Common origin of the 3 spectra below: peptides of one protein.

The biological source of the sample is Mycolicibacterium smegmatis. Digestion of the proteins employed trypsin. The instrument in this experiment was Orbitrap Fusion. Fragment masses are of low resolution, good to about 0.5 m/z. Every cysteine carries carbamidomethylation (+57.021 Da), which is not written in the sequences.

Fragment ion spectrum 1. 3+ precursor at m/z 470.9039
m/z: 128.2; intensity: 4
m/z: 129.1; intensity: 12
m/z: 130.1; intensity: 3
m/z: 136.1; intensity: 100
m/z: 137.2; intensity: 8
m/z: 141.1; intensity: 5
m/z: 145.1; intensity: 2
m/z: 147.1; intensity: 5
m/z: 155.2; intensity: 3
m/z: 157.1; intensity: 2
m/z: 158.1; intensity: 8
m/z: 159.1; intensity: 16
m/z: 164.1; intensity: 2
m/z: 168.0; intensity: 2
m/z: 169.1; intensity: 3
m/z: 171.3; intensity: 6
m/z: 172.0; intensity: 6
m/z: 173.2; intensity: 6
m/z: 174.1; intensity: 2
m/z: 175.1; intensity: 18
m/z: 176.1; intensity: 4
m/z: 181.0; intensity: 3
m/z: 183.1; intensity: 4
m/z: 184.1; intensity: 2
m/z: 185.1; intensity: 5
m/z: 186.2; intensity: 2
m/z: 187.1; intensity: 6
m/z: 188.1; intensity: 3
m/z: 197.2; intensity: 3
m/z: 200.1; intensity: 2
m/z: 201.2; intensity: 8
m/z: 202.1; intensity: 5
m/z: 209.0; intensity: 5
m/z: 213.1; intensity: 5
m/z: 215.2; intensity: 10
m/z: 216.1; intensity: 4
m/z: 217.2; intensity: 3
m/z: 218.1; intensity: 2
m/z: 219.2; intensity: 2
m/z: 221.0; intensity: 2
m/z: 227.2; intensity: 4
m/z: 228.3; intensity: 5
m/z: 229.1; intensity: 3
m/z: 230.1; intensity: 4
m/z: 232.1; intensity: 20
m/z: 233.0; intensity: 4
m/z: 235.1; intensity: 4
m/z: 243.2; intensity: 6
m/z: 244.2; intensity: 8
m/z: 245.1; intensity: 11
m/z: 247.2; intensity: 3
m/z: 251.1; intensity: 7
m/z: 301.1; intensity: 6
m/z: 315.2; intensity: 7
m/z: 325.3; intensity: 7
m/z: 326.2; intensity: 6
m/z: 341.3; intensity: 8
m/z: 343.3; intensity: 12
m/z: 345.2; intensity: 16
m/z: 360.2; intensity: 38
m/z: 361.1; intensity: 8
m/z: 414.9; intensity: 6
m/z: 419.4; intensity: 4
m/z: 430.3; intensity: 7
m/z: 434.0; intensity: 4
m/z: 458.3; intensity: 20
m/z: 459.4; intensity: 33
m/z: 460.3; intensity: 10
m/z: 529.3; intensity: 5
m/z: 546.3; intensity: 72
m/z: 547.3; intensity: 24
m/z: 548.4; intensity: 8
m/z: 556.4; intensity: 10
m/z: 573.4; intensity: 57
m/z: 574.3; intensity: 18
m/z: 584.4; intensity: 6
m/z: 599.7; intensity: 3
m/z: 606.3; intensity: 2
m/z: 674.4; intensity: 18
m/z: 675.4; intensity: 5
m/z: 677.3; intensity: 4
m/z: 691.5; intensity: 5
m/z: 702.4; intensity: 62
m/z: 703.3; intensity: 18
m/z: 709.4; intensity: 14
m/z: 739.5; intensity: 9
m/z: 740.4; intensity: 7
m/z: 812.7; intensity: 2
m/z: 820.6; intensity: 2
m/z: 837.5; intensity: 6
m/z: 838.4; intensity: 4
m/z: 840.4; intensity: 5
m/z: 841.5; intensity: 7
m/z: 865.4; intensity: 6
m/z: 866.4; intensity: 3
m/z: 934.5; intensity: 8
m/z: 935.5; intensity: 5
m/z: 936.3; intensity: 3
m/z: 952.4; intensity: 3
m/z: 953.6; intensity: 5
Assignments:
ion	m/z
y1 +R	175.1
y2 +G	232.1
y3 +Q	360.2
y4 +V	459.4
y5 +S	546.3
y6 +Y	709.4
b3 +RTS	345.2
b4 +I	458.3
b5 +D	573.4
b6 +E	702.4
b7 +Y	865.4
b8 +S	952.4
y1-NH3	158.1
y2-NH3	215.2
b5-NH3	556.4
b8-H2O	934.5
a1	129.1
Y immonium	136.1
y3 isotope	361.1
y4 isotope	460.3
y5 isotope	547.3
b5 isotope	574.3
b6 isotope	703.3
b7 isotope	866.4
Rank 1: RTSIDEYSVQGR (99%)

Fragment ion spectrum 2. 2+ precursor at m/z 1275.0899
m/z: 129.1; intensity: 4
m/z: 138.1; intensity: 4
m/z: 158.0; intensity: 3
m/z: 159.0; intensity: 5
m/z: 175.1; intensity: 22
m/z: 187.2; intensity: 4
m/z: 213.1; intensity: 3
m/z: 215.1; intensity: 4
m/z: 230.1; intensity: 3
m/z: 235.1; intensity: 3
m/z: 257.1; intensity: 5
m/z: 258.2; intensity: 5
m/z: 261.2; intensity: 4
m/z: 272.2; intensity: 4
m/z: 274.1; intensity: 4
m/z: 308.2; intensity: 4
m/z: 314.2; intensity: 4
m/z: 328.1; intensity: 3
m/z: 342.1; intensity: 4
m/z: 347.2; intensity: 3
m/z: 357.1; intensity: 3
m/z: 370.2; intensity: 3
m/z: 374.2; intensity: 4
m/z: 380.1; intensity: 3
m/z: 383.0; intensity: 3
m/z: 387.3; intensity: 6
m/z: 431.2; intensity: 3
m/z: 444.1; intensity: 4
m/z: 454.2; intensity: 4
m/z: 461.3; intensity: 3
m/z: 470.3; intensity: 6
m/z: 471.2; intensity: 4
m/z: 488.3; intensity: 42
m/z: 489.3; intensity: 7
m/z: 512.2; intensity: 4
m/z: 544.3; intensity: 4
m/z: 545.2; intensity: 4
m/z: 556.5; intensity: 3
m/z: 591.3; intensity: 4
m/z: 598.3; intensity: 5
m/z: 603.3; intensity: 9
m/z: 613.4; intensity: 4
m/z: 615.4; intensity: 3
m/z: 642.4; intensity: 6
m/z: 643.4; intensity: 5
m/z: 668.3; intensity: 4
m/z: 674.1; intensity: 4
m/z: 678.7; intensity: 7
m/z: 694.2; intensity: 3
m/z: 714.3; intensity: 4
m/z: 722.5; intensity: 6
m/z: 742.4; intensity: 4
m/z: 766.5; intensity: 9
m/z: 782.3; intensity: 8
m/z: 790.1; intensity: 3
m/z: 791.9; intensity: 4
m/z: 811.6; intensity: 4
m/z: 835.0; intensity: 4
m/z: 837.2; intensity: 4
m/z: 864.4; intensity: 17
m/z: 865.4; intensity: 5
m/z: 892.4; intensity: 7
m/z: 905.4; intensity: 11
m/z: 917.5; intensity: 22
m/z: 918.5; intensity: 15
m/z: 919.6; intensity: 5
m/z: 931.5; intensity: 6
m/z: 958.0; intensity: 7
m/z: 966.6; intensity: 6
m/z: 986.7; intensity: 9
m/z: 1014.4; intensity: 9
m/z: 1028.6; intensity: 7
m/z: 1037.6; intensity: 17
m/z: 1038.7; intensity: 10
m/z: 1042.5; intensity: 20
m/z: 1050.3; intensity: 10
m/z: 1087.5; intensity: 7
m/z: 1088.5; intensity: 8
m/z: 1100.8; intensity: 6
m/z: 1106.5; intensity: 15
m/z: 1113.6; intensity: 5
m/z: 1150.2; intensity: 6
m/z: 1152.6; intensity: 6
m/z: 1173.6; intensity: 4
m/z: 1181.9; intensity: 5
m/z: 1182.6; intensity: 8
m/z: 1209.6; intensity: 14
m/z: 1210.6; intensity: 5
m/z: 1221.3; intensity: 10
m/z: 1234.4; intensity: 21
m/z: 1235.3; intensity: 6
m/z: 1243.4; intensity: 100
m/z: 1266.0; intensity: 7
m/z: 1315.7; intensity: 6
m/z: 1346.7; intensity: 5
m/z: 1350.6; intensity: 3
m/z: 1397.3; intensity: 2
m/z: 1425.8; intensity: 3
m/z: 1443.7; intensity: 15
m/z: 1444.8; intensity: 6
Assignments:
ion	m/z
y1 +R	175.1
y3 +LV	387.3
y5 +DT	603.3
y6 +Y	766.5
y8 +SI	966.6
y9 +A	1037.6
y10 +D	1152.6
y11 +G	1209.6
y12 +H	1346.7
y13 +P	1443.7
y17++	958.0
b2 +SV	187.2
b3 +A	258.2
b10	1106.5
y13-H2O	1425.8
b10-H2O	1088.5
a3	230.1
y4 or b5	488.3
y9 isotope	1038.7
y11 isotope	1210.6
y13 isotope	1444.8
Rank 1: SVAETM[+15.9949]GNYHPHGDASIYDTLVR (99%)

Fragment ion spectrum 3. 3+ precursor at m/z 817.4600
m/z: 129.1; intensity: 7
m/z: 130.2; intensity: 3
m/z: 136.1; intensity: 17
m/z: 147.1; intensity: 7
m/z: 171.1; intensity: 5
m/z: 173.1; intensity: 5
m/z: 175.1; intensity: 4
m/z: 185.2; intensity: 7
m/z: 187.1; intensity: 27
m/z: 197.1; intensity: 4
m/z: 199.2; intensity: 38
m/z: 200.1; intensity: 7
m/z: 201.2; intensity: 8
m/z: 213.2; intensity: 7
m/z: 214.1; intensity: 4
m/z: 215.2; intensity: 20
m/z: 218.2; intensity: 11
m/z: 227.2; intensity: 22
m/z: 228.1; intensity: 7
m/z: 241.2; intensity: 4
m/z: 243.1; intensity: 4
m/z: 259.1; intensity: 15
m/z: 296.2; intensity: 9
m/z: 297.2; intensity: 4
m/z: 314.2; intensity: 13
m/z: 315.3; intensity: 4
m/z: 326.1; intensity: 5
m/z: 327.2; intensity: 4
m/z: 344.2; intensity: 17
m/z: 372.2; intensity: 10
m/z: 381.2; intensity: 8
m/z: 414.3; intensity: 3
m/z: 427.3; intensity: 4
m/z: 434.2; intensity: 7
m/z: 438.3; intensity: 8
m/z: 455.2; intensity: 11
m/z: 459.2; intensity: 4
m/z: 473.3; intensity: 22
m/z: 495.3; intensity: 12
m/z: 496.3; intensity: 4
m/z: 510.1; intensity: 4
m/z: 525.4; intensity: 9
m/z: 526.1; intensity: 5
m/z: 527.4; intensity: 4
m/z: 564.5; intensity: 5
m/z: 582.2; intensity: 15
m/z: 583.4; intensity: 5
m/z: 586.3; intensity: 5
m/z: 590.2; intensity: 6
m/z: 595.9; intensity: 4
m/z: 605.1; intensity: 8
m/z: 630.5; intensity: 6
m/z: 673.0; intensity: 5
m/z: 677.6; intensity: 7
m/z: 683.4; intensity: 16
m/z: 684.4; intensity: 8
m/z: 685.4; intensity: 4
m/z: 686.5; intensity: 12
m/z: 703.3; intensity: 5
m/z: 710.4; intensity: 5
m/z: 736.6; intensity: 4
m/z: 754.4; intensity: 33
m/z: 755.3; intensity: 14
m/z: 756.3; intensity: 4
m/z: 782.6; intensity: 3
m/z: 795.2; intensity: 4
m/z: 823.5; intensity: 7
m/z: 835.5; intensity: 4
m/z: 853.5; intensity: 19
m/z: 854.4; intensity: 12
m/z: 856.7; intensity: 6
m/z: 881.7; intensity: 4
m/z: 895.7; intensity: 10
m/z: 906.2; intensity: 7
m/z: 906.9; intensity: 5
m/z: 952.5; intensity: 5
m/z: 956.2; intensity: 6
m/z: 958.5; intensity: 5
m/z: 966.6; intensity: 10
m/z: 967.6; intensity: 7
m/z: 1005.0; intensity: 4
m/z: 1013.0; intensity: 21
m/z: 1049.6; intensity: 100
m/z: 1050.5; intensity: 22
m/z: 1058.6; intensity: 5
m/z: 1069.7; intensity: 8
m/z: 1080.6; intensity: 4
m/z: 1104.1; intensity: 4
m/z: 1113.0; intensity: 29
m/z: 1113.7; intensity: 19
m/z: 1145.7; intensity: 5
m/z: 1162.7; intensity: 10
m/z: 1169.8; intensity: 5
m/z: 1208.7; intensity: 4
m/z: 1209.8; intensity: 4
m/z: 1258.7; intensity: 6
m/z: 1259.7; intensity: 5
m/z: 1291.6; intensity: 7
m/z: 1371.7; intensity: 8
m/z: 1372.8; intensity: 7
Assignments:
ion	m/z
y1 +K	147.1
y2 +A	218.2
y3 +Y	381.2
y4 +G	438.3
y5 +G	495.3
y6 +S	582.2
y7 +T	683.4
y8 +A	754.4
y9 +V	853.5
y10 +L	966.6
y16++	856.7
y17++ +V	906.2
y19++ +NV	1013.0
y21++ +SL	1113.0
b2 +LL	227.2
b3 +S	314.2
b4 +L	427.3
b8	895.7
b11 +PDT	1208.7
b12 +Y	1371.7
b12++	686.5
y1-H2O	129.1
y2-NH3	201.2
y9-H2O	835.5
b3-H2O	296.2
a2	199.2
Y immonium	136.1
y5 isotope	496.3
y6 isotope	583.4
y7 isotope	684.4
y8 isotope	755.3
y9 isotope	854.4
y10 isotope	967.6
b12 isotope	1372.8
Rank 1: LLSLNVVRPDTYLLVATSGGYAK (99%)

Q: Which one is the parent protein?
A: DNA gyrase subunit A (gyrA, P48354).

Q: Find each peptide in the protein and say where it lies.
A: SVAETMGNYHPHGDASIYDTLVR (77-99), LLSLNVVRPDTYLLVATSGGYAK (712-734), RTSIDEYSVQGR (735-746).

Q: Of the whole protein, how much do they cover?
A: 58 of 842 residues, which is 7%.